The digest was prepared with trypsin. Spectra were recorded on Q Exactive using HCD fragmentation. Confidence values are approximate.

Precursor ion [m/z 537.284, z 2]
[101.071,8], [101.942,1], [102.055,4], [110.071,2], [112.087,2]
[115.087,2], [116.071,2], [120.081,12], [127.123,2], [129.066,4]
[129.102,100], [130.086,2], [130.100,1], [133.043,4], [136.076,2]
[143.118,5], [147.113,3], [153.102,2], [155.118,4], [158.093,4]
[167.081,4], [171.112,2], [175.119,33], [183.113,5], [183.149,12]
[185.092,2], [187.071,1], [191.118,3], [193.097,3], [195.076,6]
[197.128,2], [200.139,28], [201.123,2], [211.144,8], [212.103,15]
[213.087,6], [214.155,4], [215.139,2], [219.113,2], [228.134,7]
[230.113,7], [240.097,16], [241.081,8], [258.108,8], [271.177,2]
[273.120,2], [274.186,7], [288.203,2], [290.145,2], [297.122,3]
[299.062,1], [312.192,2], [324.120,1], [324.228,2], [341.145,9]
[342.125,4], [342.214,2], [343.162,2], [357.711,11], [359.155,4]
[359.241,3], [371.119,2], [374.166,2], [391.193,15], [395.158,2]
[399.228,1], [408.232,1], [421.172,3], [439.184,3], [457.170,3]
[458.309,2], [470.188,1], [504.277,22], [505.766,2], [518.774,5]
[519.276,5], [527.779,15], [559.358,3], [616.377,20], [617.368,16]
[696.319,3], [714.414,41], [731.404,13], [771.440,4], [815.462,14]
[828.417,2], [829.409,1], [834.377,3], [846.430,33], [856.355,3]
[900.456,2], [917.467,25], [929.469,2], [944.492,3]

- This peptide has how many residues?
  Residue count: 10.

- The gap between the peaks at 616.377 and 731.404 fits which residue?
  Between the peaks lies a gap of 115.027, matching aspartate (D), for which the residue mass is 115.027.

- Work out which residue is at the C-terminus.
  Arginine (R)

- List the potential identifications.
  1. [+57.0215]-VADDGTVAIR [85%]
2. none of these [15%]

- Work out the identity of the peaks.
  112.087 is imm(R-NH3), 129.102 is a1, 143.118 is int. VA-CO, 158.093 is y1-NH3, 171.112 is int. VA, 175.119 is y1, 183.113 is int. TV-H2O, 187.071 is int. AD, 200.139 is a2, 201.123 is int. TV, 228.134 is b2, 271.177 is y2-NH3, 288.203 is y2, 342.214 is y3-NH3, 343.162 is b3, 359.241 is y3, 458.309 is y4, 559.358 is y5, 616.377 is y6, 731.404 is y7, 828.417 is y8-H2O, 829.409 is y8-NH3, 846.430 is y8, 917.467 is y9
Probable second peptide in the scan: QETPLITDR [z=2] - 258.108 is b2, 290.145 is y2, 359.155 is b3, 391.193 is y3, 504.277 is y4, 714.414 is y6, 815.462 is y7